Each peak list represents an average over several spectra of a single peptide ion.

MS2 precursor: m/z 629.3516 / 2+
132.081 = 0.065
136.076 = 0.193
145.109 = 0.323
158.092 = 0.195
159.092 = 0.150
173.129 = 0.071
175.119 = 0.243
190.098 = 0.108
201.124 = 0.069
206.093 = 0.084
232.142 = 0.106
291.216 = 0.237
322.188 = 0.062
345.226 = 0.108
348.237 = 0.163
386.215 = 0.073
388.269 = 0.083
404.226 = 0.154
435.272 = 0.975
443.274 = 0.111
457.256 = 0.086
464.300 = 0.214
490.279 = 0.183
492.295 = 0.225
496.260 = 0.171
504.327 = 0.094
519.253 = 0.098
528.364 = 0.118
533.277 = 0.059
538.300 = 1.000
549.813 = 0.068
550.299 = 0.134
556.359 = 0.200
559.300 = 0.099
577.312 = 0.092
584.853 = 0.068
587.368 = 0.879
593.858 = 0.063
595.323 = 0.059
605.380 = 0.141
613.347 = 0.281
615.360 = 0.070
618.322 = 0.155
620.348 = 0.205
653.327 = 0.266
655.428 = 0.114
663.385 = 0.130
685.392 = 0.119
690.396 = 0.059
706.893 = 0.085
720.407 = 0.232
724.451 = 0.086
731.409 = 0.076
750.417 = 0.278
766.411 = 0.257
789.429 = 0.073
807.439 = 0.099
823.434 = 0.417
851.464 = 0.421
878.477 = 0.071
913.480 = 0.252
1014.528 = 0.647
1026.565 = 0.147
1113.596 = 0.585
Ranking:
  [+144.1021]-VYTSLDIFR (99%)
Mods: an iTRAQ 4-plex tag on the N-terminus
Formula: C56[13C]3H92N13[15N]O16
Order not shown by the fragments: none
Explained peaks:
y1: 175.119
y2: 322.188
y3: 435.272
y4: 550.299
y5: 663.385
y6: 750.417
y7: 851.464
y8: 1014.528
b4: 595.323
b6: 823.434
y1-17: 158.092
y4-17: 533.277
b3-18: 490.279
b4-18: 577.312
b5-18: 690.396
precursor-18^2: 620.348
Y immonium: 136.076
intact tag: 145.109

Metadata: The sample was taken from Plasmodium falciparum. The fragments were produced by HCD.